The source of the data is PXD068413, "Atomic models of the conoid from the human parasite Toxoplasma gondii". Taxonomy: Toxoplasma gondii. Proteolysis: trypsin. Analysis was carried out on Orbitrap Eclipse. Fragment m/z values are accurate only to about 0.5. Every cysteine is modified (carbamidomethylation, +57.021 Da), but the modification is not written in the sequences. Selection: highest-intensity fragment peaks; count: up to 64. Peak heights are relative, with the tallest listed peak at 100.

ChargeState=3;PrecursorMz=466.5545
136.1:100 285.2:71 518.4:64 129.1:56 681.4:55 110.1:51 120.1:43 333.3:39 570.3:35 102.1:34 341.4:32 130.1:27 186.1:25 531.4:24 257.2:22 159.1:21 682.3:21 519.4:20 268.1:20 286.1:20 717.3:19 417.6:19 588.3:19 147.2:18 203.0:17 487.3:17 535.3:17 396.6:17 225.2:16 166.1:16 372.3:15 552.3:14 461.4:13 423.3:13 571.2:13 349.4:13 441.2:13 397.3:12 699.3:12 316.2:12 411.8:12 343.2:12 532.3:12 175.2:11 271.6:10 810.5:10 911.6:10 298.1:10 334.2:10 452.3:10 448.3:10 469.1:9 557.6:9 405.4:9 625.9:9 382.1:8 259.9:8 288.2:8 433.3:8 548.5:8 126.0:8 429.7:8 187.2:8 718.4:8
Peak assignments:
147.2 y1
333.3 y2
461.4 y3
518.4 y4
259.9 y4²⁺
681.4 y5
341.4 y5²⁺
810.5 y6
911.6 y7
557.6 y9²⁺
625.9 y10²⁺
285.2 b2
487.3 b4
588.3 b5
717.3 b6
129.1 y1-H2O
316.2 y2-NH3
570.3 b5-H2O
699.3 b6-H2O
257.2 a2
469.1 b8²⁺ or b4-H2O
110.1 H immonium
120.1 F immonium
136.1 Y immonium
159.1 W immonium
519.4 y4 13C
571.2 b5-H2O 13C
682.3 y5 13C
718.4 b6 13C
Best match: FHSDTEYGKWK, near certain
Modifications: none
Calculated monoisotopic mass: 1396.6412 Da
Precursor mass error: +0.4 ppm
Intensity explained: 62%
Bond coverage: 9 of 10
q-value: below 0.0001